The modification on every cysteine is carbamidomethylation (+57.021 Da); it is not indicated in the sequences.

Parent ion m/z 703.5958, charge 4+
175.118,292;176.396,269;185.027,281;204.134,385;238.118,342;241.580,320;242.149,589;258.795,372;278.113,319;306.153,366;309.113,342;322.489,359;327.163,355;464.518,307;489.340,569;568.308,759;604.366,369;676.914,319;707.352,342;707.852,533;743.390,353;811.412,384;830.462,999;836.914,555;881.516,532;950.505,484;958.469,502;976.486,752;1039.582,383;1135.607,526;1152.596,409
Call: LTHLNYSFYGTTYDPAHPEN[+0.9840]TKLK (85%); none of these (15%)
Modifications: deamidation on N20; Chemical formula: C129H187N31O40; Calculated mass: 2810.3552 Da; Precursor error: -0.4 ppm; Cleavages seen: 7 of 23; Protein: Chitinase ChiA (chiA, A5FB63); Location: 51-74; Order taken from the database: L1-F8, G10-T12, Y13-D14, P15-H17, P18-E19, T21-K24
Marked peaks:
175.118,292 none;176.396,269 none;185.027,281 none;204.134,385 none;238.118,342 none;241.580,320 none;242.149,589 none;258.795,372 none;278.113,319 internal NY;306.153,366 internal PAH;309.113,342 none;322.489,359 none;327.163,355 none;464.518,307 none;489.340,569 y4;568.308,759 y10(2+);604.366,369 y5;676.914,319 none;707.352,342 y12(2+);707.852,533 y12(2+)+i;743.390,353 none;811.412,384 b7-18;830.462,999 y7;836.914,555 y15(2+);881.516,532 none;950.505,484 none;958.469,502 b8-18;976.486,752 b8;1039.582,383 none;1135.607,526 y10;1152.596,409 none

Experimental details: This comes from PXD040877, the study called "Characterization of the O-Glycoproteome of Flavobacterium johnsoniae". The sample was sourced from Flavobacterium johnsoniae UW101. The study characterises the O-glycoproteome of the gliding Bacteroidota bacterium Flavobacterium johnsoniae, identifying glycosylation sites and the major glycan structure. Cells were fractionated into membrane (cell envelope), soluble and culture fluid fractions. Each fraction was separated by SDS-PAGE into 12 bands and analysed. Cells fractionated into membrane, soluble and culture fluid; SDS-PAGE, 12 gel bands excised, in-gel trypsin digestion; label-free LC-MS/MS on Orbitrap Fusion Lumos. Recorded for this sample: strain: UW101; extract: SDS-PAGE gel bands, trypsin digest. Protease for the digest: trypsin. Instrument: Orbitrap Fusion Lumos.